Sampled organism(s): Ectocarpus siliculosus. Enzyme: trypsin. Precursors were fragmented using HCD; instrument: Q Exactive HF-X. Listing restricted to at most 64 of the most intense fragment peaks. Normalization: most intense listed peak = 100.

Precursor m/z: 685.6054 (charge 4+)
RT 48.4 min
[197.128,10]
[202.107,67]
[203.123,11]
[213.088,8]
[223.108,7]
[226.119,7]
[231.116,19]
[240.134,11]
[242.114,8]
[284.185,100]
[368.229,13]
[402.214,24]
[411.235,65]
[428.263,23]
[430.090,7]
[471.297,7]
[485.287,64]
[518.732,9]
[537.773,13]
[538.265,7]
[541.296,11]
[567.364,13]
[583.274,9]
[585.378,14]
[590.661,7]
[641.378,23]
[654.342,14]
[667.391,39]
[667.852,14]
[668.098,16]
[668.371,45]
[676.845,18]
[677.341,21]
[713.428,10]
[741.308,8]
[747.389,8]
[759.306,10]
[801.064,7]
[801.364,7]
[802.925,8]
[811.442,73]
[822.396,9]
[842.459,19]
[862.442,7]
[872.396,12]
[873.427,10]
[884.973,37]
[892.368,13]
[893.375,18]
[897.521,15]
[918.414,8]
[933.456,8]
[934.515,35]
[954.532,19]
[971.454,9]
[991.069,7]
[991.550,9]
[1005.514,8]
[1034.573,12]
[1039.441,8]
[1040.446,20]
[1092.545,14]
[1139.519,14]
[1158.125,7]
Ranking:
#1 APAGQSC[Carbamidomethyl]SIVFPAIRPQEGRPTSNAK (weak, 60%)
Measured neutral mass: 2738.392 Da
Peak labels:
[197.128,10] = ?
[202.107,67] = ?
[203.123,11] = ?
[213.088,8] = ?
[223.108,7] = ?
[226.119,7] = ?
[231.116,19] = ?
[240.134,11] = b_3
[242.114,8] = ?
[284.185,100] = ?
[368.229,13] = ?
[402.214,24] = ?
[411.235,65] = ?
[428.263,23] = ?
[430.090,7] = ?
[471.297,7] = ?
[485.287,64] = ?
[518.732,9] = ?
[537.773,13] = ?
[538.265,7] = ?
[541.296,11] = y_15(3+)
[567.364,13] = ?
[583.274,9] = ?
[585.378,14] = ?
[590.661,7] = ?
[641.378,23] = ?
[654.342,14] = ?
[667.391,39] = ?
[667.852,14] = ?
[668.098,16] = ?
[668.371,45] = ?
[676.845,18] = ?
[677.341,21] = ?
[713.428,10] = ?
[741.308,8] = b_8-H2O
[747.389,8] = ?
[759.306,10] = b_8
[801.064,7] = ?
[801.364,7] = ?
[802.925,8] = y_15-NH3(2+)
[811.442,73] = y_15(2+)
[822.396,9] = ?
[842.459,19] = ?
[862.442,7] = ?
[872.396,12] = b_9
[873.427,10] = ?
[884.973,37] = y_16(2+)
[892.368,13] = ?
[893.375,18] = ?
[897.521,15] = ?
[918.414,8] = ?
[933.456,8] = ?
[934.515,35] = y_17(2+)
[954.532,19] = ?
[971.454,9] = b_10
[991.069,7] = y_18(2+)
[991.550,9] = ?
[1005.514,8] = ?
[1034.573,12] = y_19(2+)
[1039.441,8] = ?
[1040.446,20] = ?
[1092.545,14] = ?
[1139.519,14] = ?
[1158.125,7] = ?